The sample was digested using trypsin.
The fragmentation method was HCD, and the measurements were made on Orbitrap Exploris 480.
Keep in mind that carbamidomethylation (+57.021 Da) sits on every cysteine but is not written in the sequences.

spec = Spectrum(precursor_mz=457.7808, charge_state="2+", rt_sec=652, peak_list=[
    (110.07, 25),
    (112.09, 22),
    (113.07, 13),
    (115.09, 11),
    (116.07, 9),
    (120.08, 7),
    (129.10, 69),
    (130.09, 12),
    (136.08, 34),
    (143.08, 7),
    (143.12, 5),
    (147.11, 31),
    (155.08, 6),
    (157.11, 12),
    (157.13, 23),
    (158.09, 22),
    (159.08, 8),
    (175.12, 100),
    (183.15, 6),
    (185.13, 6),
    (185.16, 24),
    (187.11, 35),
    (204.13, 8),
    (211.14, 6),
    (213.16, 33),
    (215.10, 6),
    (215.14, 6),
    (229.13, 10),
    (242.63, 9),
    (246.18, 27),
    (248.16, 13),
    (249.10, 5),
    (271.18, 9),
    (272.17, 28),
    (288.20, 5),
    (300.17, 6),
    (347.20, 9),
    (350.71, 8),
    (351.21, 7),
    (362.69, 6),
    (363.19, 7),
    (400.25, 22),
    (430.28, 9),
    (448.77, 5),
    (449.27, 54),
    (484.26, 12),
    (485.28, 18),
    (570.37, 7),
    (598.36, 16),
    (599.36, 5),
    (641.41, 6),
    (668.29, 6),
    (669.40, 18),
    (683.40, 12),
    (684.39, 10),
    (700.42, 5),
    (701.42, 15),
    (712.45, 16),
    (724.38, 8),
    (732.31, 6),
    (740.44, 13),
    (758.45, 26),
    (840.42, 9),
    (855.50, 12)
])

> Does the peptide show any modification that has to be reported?
None.

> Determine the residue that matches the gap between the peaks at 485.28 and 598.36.
With a residue mass of 113.08, leucine or isoleucine (L/I) matches the gap of 113.08.

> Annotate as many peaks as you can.
175.12	y1
430.28	y4
758.45	y8
485.28	b5
598.36	b6
669.40	b7
740.44	b8
157.11	y1-H2O
158.09	y1-NH3
229.13	y2-NH3
300.17	y3-NH3
570.37	a6
641.41	a7
712.45	a8
448.77	p-H2O 2+
449.27	p-NH3 2+
112.09	Imm-R-NH3

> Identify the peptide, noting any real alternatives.
RGSAIIAAR
Certainty: 0.99

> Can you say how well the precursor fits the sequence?
Using the theoretical m/z of 457.7802, one obtains an error of +1.4 ppm.

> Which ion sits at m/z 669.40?
It is b7 at m/z 669.40: the first 7 residues (RGSAIIA), charge 1+.

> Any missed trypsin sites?
Count: 1. Location: after R1.